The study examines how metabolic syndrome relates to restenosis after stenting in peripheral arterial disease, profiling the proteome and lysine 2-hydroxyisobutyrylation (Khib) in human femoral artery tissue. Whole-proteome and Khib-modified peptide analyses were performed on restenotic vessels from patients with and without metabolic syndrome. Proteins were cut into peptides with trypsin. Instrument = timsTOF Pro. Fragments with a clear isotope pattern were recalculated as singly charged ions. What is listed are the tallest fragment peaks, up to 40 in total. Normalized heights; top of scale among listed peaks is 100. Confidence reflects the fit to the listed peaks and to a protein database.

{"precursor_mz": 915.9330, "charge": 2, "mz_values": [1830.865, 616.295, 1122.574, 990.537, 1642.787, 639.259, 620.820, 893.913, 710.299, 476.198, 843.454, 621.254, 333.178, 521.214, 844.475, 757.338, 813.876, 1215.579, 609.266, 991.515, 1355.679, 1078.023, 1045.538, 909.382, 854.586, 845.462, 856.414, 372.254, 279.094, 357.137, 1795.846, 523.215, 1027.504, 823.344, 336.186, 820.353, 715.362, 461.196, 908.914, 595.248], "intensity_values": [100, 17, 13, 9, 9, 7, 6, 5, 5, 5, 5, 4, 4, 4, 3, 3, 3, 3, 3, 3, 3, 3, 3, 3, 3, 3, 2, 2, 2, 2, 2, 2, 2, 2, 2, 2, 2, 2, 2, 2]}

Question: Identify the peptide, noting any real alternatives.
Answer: TSTADYAMFKVGPEADK
Chance of being right: 0.99

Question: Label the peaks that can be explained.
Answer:
p 1830.865
y6 616.295
y9 990.537
y15 1642.787
b6 639.259
b7 710.299
b5 476.198
y8 843.454
b6-H2O 621.254
y3 333.178
b11 1215.579
y12 1355.679
y16-H2O++ 856.414
b8-H2O 823.344
y7 715.362

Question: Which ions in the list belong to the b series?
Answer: b5, b6, b7 and b11.